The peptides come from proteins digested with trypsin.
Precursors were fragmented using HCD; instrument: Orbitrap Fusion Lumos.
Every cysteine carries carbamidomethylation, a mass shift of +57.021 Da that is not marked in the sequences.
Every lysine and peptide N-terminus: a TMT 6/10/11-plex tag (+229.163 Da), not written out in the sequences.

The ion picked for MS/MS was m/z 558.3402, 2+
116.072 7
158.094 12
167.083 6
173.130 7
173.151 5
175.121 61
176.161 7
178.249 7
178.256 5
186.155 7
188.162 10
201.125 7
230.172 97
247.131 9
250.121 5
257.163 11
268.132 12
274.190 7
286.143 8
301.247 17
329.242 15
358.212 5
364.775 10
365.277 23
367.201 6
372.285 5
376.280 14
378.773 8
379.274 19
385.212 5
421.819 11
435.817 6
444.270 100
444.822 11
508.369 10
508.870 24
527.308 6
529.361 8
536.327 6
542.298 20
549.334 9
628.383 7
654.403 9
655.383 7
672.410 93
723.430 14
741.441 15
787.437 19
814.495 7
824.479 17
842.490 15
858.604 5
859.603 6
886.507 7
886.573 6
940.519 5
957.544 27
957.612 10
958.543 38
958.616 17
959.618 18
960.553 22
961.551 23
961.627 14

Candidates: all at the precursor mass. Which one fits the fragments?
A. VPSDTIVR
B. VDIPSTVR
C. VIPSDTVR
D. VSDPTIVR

Candidate B: VDIPSTVR. Matched b and y ions stand at 5 for A, 9 for B, 6 for C and 5 for D.

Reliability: 98%
Assignments:
- 158.094: y1-17
- 173.130: TV-28 internal
- 175.121: y1
- 201.125: TV internal
- 230.172: whole tag
- 257.163: y2-17
- 268.132: PST-18 internal
- 274.190: y2
- 286.143: PST internal
- 301.247: a1
- 329.242: b1
- 358.212: y3-17
- 385.212: PSTV internal
- 444.270: b2
- 529.361: a3
- 542.298: y5-17
- 549.334: prec-18(2+)
- 654.403: b4
- 655.383: y6-17
- 672.410: y6
- 723.430: b5-18
- 741.441: b5
- 787.437: y7
- 814.495: a6
- 824.479: b6-18
- 842.490: b6